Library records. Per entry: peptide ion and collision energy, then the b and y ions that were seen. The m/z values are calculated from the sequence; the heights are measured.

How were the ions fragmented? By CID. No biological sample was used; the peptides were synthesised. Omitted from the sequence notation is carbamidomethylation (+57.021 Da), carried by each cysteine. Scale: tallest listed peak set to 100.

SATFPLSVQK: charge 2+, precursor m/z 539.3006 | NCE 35
159.076 1 b(2)
260.124 10 b(3)
275.171 2 y(2)
336.208 10 y(6)++
374.240 2 y(3)
407.193 11 b(4)
409.742 5 y(7)++
460.266 34 y(8)++
461.272 7 y(4)
495.785 1 y(9)++
504.245 1 b(5)
574.356 3 y(5)
617.329 4 b(6)
671.409 100 y(6)
704.361 1 b(7)
803.430 2 b(8)
818.477 22 y(7)
919.525 15 y(8)
931.488 4 b(9)
990.562 1 y(9)

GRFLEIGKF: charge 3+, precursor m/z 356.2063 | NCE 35
147.594 1 y(2)++
166.086 12 y(1)
176.105 1 y(3)++
214.130 2 b(2)
232.647 47 y(4)++
237.645 3 b(4)++
294.181 3 y(2)
297.168 7 y(5)++
302.166 100 b(5)++
351.203 64 y(3)
361.198 2 b(3)
427.245 1 y(7)++
451.266 3 b(8)++
464.287 78 y(4)
474.282 15 b(4)
593.329 7 y(5)
603.325 35 b(5)
716.409 1 b(6)
773.430 1 b(7)

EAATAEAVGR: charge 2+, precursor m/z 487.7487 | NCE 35
175.119 33 y(1)
201.087 9 b(2)
232.140 100 y(2)
266.148 1 y(5)++
272.124 14 b(3)
301.666 10 y(6)++
331.209 46 y(3)
352.190 20 y(7)++
373.172 21 b(4)
387.709 24 y(8)++
402.246 76 y(4)
423.227 9 y(9)++
444.209 18 b(5)
531.289 87 y(5)
573.251 7 b(6)
602.326 95 y(6)
644.289 11 b(7)
703.373 27 y(7)
743.357 12 b(8)
774.410 15 y(8)
800.378 17 b(9)
845.448 1 y(9)

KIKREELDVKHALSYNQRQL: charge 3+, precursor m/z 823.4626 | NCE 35
242.186 1 b(2)
260.160 1 y(2)
328.216 1 b(5)++
370.281 1 b(3)
416.262 4 y(3)
449.279 1 b(7)++
506.793 6 b(8)++
511.275 1 y(8)++
526.382 3 b(4)
544.320 7 y(4)
556.327 17 b(9)++
615.323 69 y(10)++
620.375 21 b(10)++
655.425 4 b(5)
658.363 16 y(5)
688.904 4 b(11)++
724.423 42 b(12)++
728.905 57 y(12)++
780.965 68 b(13)++
784.468 11 b(6)
786.418 13 y(13)++
842.960 3 y(14)++
897.552 8 b(7)
906.012 17 b(15)++
908.458 72 y(7)
963.034 10 b(16)++
972.003 4 y(16)++
1012.579 100 b(8)
1021.543 73 y(8)
1027.063 10 b(17)++
1050.053 4 y(17)++
1092.580 63 y(9)
1105.114 8 b(18)++
1111.647 20 b(9)
1114.101 4 y(18)++
1170.643 2 y(19)++
1229.639 26 y(10)
1239.742 46 b(10)
1357.734 1 y(11)
1376.801 1 b(11)
1447.838 1 b(12)
1456.802 1 y(12)
1571.829 1 y(13)
1684.913 1 y(14)

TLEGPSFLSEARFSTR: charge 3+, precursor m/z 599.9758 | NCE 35
215.139 6 b(2)
276.167 1 y(2)
344.182 2 b(3)
363.199 1 y(3)
369.206 1 y(6)++
401.203 1 b(4)
433.728 1 y(7)++
477.244 1 y(8)++
498.256 1 b(5)
510.267 1 y(4)
533.786 2 y(9)++
585.288 1 b(6)
607.320 1 y(10)++
650.836 1 y(11)++
666.368 1 y(5)
699.362 8 y(12)++
718.364 1 b(13)++
727.873 15 y(13)++
732.356 1 b(7)
737.405 1 y(6)
761.880 1 b(14)++
792.394 100 y(14)++
812.404 1 b(15)++
845.440 1 b(8)
848.936 1 y(15)++
932.472 1 b(9)
953.480 1 y(8)
1061.515 1 b(10)

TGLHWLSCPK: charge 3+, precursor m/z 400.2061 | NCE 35
147.113 1 y(1)
159.076 7 b(2)
205.113 1 b(4)++
244.166 2 y(2)
246.118 1 y(4)++
272.160 2 b(3)
298.153 2 b(5)++
354.695 4 b(6)++
395.699 1 y(6)++
404.196 1 y(3)
409.219 3 b(4)
464.229 10 y(7)++
478.226 1 b(8)++
491.228 18 y(4)
520.771 64 y(8)++
526.753 1 b(9)++
549.282 100 y(9)++
595.299 1 b(5)
604.312 4 y(5)
708.383 1 b(6)
790.392 4 y(6)
955.445 1 b(8)

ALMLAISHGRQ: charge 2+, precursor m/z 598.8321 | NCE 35
185.128 5 b(2)
292.649 2 y(5)++
303.178 4 y(2)
316.169 31 b(3)
349.191 4 y(6)++
360.199 28 y(3)
384.709 12 y(7)++
429.253 12 b(4)
441.251 25 y(8)++
497.258 46 y(4)
500.290 40 b(5)
506.771 57 y(9)++
525.797 64 b(10)++
563.313 9 y(10)++
584.290 100 y(5)
613.374 7 b(6)
697.374 71 y(6)
700.406 5 b(7)
768.411 70 y(7)
837.465 7 b(8)
881.495 19 y(8)
894.487 3 b(9)
1012.536 9 y(9)
1050.588 7 b(10)
1125.620 1 y(10)

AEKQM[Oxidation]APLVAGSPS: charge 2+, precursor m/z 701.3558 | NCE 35
201.087 1 b(2)
203.103 18 y(2)
290.135 5 y(3)
329.182 7 b(3)
347.156 7 y(4)
386.687 1 b(7)++
418.193 27 y(5)
443.229 1 b(8)++
457.241 3 b(4)
492.763 1 b(9)++
517.262 12 y(6)
528.281 3 b(10)++
556.792 2 b(11)++
600.308 21 b(12)++
601.316 7 y(12)++
604.276 13 b(5)
630.346 1 y(7)
648.834 6 b(13)++
665.837 1 y(13)++
675.313 40 b(6)
727.398 41 y(8)
772.366 2 b(7)
798.436 12 y(9)
885.450 20 b(8)
945.471 3 y(10)
984.518 87 b(9)
1055.555 46 b(10)
1073.530 6 y(11)
1112.577 12 b(11)
1199.609 100 b(12)
1201.625 5 y(12)
1296.662 1 b(13)
1330.667 1 y(13)

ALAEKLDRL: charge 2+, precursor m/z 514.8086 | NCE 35
185.128 15 b(2)
256.166 11 b(3)
257.155 1 b(5)++
288.203 25 y(2)
322.708 12 y(5)++
371.211 1 b(7)++
385.208 13 b(4)
387.229 6 y(6)++
403.230 33 y(3)
422.748 100 y(7)++
449.261 31 b(8)++
479.290 26 y(8)++
516.314 1 y(4)
626.387 8 b(6)
644.409 40 y(5)
741.414 13 b(7)
773.452 23 y(6)
844.489 33 y(7)
897.515 1 b(8)
957.573 1 y(8)